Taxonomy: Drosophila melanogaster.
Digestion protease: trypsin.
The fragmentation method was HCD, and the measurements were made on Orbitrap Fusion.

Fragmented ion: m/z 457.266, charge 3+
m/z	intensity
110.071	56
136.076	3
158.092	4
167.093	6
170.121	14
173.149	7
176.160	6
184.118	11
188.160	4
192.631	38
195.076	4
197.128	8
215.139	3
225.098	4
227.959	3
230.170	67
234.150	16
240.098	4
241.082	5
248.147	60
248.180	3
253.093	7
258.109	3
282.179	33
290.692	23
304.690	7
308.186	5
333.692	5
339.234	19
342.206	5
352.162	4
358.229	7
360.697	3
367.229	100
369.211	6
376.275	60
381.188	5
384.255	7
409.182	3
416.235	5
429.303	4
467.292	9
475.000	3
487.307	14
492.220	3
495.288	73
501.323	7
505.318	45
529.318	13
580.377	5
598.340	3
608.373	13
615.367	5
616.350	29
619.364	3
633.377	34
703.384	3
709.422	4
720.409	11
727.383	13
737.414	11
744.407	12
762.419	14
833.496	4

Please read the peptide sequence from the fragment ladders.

Neutral mass 1368.776 Da (precursor m/z 457.266, 3+).

In the y series, reading runs from the C-terminus and begins at water plus a proton (19.018):
y1 376.275: +357.257 = K(+229.16)
y2 505.318: +129.043 = E
y3 633.377: +128.059 = Q
y4 762.419: +129.042 = E
The gap from the last y ion to the whole peptide (MH+) is 607.36, which corresponds to a gap that this step does not resolve

b-ion series, N-terminus onward, starting at 1.007 (a proton):
b1 367.229: +366.222 = H with the terminal +229.16
b2 495.288: +128.059 = Q
b3 608.373: +113.085 = L/I
b4 737.414: +129.041 = E
Remainder from the last b ion to MH+ minus water: 614.36 = a gap that this step does not resolve

The assignment is [TMT6plex]-HQLEQEK[TMT6plex], and calculation gives its mass as 1368.777 Da. These steps cannot tell L from I.

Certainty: secure
Matched peaks: y1 376.275 | y2 505.318 | y3 633.377 | y4 762.419 | b1 367.229 | b1^2+ 184.118 | b2 495.288 | b2^2+ 248.147 | b3 608.373 | b3^2+ 304.690 | b4 737.414 | b4^2+ 369.211 | y2-18 487.307 | y3-18 615.367 | y3-17 616.350 | y3-18^2+ 308.186 | y4-18 744.407 | b4-17^2+ 360.697 | a1 339.234 | a2 467.292 | a3 580.377 | a4 709.422 | internal EQ-18 240.098 | internal EQ 258.109 | imm(H) 110.071 | tag ion 230.170